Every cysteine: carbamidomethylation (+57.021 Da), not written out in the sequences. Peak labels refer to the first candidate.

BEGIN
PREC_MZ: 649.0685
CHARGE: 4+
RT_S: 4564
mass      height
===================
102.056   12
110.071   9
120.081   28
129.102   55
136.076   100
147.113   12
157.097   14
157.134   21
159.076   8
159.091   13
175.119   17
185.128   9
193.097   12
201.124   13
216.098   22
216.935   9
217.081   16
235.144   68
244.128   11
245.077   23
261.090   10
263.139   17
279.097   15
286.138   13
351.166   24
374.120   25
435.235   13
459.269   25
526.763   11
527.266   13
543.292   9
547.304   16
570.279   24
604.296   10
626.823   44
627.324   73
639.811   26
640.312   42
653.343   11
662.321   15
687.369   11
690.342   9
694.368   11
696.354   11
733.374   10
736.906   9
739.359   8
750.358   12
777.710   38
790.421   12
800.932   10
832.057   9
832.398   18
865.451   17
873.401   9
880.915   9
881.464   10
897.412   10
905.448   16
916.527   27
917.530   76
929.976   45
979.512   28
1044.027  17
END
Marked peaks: 102.06 E immonium, 129.10 y1-H2O, 136.08 Y immonium, 147.11 y1, 235.14 a2, 263.14 b2, 374.12 internal DEE, 604.30 y5, 653.34 y17^3, 687.37 y12^2, 696.35 y18^3, 736.91 y13^2, 739.36 y19^3, 777.71 y20^3, 800.93 y14^2, 832.06 y21^3, 832.40 y21^3+i, 865.45 y15^2, 929.98 y16^2, 979.51 y17^2, 1044.03 y18^2
Top candidate: VYDEEVEEQVLKAEAEKAEQEK
Confidence in the match: confident, 99%
PTMs: none
Molecular formula: C111H177N27O44
Calculated mass: 2592.2443 Da
Precursor error: +0.2 ppm
Matched intensity: 40%
Bond coverage: 12 of 21
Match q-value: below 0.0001
Source protein: WASH complex subunit 2 (Washc2, Q6PGL7)
Position in protein: 98-119
Organism: Mus musculus
Order not shown by the fragments: L11-K17, A18-E21

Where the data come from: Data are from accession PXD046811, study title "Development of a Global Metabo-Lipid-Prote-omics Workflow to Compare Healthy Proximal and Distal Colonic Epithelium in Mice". Sample species: Mus musculus. Sample details: genotype: wild type; health: healthy. The peptides come from proteins digested with trypsin. For these measurements the instrument was Q Exactive HF-X and fragmentation was done by HCD.